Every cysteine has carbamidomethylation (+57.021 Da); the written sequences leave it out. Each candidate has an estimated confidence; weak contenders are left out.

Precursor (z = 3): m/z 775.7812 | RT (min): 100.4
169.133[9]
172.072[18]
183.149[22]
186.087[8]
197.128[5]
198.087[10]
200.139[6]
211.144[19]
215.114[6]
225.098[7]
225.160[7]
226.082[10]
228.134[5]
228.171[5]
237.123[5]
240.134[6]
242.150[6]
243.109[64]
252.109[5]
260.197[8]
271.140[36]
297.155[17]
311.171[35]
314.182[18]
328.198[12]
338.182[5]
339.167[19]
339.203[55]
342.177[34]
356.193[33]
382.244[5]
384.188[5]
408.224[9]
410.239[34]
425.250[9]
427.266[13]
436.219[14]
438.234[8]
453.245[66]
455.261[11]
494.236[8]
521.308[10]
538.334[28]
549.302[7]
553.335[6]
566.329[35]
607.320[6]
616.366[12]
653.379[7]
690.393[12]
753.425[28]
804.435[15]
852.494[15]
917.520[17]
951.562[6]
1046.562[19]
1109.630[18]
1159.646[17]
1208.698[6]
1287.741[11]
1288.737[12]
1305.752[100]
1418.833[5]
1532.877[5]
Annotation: 260.197 = y_2 +LK | 616.366 = y_5 +NIE | 753.425 = y_6 +H | 852.494 = y_7 +V | 951.562 = y_8 +V | 1109.630 = y_10 +GT | 1208.698 = y_11 +V | 1305.752 = y_12 +P | 653.379 = y_12^2+ | 1418.833 = y_13 +I | 1532.877 = y_14 +N | 271.140 = b_3 +VGN | 342.177 = b_4 +A | 455.261 = b_5 +L | 1287.741 = y_12-18 | 438.234 = b_5-17 | 314.182 = a_4 | 427.266 = a_5 | 243.109 = internal GNA | 339.203 = internal PLQ | 356.193 = internal LQN | 453.245 = internal PLQN | 494.236 = internal HNIE | 553.335 = internal PVGTVV | 566.329 = internal PLQNI | 1288.737 = y_12-18 iso1
Proposed sequence: VGNALPLQNIPVGTVVHNIELK
Confidence: 0.99
Modifications: none | Chemical formula: C105H177N29O30 | Error: +0.1 ppm | Explained intensity: 58% | Backbone bonds with an ion: 13 of 21 | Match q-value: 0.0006 | Taxon: Staphylococcus aureus | Order not fixed by the main ion series: V1-N3, P6-Q8, G13-T14, N18-E20, L21-K22

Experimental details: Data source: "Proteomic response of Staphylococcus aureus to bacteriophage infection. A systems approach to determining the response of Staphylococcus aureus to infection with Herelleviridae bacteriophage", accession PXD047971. Sample source (organism): Staphylococcus aureus. Conditions of this sample: strain: SA191REV (sequence type 239); material: cells; medium: LB. The digestion used trypsin. Measured on Q Exactive HF.